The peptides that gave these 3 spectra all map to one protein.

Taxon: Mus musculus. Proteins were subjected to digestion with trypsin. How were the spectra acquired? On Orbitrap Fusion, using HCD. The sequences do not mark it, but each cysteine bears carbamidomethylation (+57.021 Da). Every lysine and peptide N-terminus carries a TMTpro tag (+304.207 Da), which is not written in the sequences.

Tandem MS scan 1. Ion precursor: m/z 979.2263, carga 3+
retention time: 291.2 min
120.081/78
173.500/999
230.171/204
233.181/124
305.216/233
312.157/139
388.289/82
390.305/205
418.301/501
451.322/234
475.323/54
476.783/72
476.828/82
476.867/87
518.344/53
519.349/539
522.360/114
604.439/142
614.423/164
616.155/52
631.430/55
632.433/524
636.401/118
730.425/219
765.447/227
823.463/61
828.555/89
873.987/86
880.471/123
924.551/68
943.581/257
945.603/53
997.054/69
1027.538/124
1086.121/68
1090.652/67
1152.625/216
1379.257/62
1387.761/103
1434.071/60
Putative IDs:
#1 ITLPVDFVTADKFDENAK, very high
Peak labels:
| m/z | ion |
|---|---|
| 120.08 | F immonium |
| 305.22 | intact tag |
| 312.16 | int PVD |
| 390.31 | a1 |
| 418.30 | b1 |
| 451.32 | y1 |
| 519.35 | b2 |
| 522.36 | y2 |
| 604.44 | a3 |
| 614.42 | b3-H2O |
| 632.43 | b3 |
| 636.40 | y3 |
| 730.43 | y7++ |
| 765.45 | y4 |
| 823.46 | y9++ |
| 828.56 | b5 |
| 873.99 | y10++ |
| 880.47 | y5 |
| 943.58 | b6 |
| 997.05 | y12++ |
| 1027.54 | y6 |
| 1086.12 | b14++ |
| 1090.65 | b7 |
| 1152.63 | y15++ |

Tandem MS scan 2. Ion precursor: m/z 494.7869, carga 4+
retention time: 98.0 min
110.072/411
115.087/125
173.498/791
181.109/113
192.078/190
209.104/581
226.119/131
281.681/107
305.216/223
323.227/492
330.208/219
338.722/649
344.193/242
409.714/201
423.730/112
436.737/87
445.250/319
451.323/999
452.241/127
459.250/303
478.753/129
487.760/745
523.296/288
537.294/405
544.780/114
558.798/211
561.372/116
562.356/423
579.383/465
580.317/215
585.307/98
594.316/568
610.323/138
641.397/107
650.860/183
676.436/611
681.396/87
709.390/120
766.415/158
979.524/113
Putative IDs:
#1 AHSSMVGVNLPQK, very high
Peak labels:
| m/z | ion |
|---|---|
| 110.07 | H immonium |
| 226.12 | int PQ |
| 281.68 | y2-NH3++ |
| 305.22 | intact tag |
| 330.21 | y3-NH3++ |
| 338.72 | y3++ |
| 344.19 | b4++ |
| 409.71 | b5++ |
| 451.32 | y1 |
| 459.25 | b6++ |
| 478.75 | b7-H2O++ |
| 487.76 | b7++ |
| 537.29 | b8++ |
| 561.37 | y2-H2O |
| 562.36 | y2-NH3 |
| 579.38 | y2 |
| 585.31 | b9-H2O++ |
| 594.32 | b9++ |
| 650.86 | b10++ |
| 676.44 | y3 |

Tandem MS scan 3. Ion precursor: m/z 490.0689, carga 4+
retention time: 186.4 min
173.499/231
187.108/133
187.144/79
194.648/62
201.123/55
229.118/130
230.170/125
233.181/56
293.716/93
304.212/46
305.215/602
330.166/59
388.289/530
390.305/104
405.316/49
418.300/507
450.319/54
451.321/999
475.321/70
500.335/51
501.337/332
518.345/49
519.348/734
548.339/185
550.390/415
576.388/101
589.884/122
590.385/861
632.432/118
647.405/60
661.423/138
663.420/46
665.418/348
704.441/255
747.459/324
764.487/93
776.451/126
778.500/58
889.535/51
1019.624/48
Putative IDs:
#1 LTLDKLDVK, very high
Peak labels:
| m/z | ion |
|---|---|
| 201.12 | int LD-CO |
| 229.12 | int LD |
| 305.22 | intact tag |
| 330.17 | int TLD |
| 390.31 | a1 |
| 418.30 | b1 |
| 451.32 | y1 |
| 501.34 | b2-H2O |
| 519.35 | b2 |
| 548.34 | int DK |
| 550.39 | y2 |
| 590.39 | b5++ |
| 632.43 | b3 |
| 647.41 | y3-H2O |
| 661.42 | int LDK |
| 663.42 | y6++ |
| 665.42 | y3 |
| 704.44 | b7++ |
| 747.46 | b4 |
| 776.45 | int DKLD |
| 778.50 | y4 |

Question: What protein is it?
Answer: Phosphoglycerate kinase 1 (Pgk1, P09411).

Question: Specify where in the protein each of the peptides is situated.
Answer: LTLDKLDVK (7-15), AHSSMVGVNLPQK (172-184), ITLPVDFVTADKFDENAK (280-297).

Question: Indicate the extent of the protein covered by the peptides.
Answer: 10% (40 of 417 residues).